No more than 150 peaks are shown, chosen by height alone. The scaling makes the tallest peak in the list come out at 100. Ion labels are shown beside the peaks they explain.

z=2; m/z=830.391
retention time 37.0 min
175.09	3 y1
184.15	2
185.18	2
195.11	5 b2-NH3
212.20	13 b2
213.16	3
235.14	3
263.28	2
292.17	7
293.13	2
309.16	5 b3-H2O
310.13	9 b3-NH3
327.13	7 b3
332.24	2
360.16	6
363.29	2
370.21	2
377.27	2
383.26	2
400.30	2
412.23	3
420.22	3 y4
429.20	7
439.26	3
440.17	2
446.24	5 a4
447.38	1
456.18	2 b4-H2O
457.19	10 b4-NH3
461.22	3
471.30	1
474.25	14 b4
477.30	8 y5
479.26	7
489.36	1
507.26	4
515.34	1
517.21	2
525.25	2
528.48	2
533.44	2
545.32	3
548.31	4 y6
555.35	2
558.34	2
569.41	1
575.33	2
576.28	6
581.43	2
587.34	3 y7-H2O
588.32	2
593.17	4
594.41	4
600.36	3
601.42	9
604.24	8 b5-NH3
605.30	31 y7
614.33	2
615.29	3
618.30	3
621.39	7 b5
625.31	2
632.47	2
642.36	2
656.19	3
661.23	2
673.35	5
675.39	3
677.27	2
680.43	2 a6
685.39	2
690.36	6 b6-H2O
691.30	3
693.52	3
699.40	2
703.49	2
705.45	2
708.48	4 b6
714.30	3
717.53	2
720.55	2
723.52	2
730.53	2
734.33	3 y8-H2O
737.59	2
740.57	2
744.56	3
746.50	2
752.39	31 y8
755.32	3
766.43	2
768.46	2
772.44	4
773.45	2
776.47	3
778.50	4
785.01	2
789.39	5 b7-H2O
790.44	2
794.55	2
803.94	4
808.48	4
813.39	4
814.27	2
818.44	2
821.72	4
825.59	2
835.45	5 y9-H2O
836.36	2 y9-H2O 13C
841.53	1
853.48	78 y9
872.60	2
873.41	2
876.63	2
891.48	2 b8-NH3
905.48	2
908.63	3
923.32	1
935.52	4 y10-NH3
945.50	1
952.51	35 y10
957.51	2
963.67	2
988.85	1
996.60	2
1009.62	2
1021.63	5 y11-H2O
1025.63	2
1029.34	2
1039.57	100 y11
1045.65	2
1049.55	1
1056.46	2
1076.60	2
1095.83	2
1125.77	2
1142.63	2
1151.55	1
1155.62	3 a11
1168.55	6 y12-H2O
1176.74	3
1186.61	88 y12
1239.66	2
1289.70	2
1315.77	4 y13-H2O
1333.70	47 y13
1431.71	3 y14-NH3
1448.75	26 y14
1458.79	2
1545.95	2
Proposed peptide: NPDFFSVTFGAGGSTR
Conf.: 99%
Modifications: none; Matched intensity: 68%; Bond coverage: 12 of 15; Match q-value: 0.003; Cleavage: one end was not made by the enzyme

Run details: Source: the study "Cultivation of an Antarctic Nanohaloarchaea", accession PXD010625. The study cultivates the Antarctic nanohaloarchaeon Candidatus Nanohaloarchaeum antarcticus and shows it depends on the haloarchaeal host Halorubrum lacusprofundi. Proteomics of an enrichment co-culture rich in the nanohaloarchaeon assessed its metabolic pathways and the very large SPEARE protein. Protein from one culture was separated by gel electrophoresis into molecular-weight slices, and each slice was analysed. Peptides were generated by digestion with trypsin. Instrument | Orbitrap Fusion Lumos. Fragment masses are of low resolution, good to about 0.5 m/z.